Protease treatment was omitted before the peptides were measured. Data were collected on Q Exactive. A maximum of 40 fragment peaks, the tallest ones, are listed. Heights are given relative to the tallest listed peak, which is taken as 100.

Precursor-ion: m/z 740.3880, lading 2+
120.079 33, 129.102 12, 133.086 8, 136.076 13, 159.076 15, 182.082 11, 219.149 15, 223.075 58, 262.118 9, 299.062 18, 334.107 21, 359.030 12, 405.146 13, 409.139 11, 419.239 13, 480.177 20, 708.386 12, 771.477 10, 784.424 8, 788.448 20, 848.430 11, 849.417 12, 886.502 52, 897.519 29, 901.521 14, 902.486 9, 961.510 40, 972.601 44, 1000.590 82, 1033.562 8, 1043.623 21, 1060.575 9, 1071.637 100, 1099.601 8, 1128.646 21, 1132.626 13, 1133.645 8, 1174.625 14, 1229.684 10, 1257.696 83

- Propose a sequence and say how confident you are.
  GTFNVIRLVAGEM[+15.9949]G
Estimated confidence: confident

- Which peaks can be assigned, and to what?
  223.08 [y2], 409.14 [y4], 480.18 [y5], 848.43 [y8], 961.51 [y9], 1060.58 [y10], 1174.63 [y11], 159.08 [b2], 788.45 [b7], 901.52 [b8], 1000.59 [b9], 1071.64 [b10], 1128.65 [b11], 1257.70 [b12], 334.11 [y3-H2O], 897.52 [y9-CH4SO], 972.60 [a9], 708.39 [p-CH4SO++], 262.12 [int(FN)], 405.15 [int(AGEM[+15.9949])], 120.08 [Imm-F]

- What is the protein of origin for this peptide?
  3-hydroxyacyl-CoA dehydrogenase type-2 (HSD17B10, Q99714), residues 124 to 137.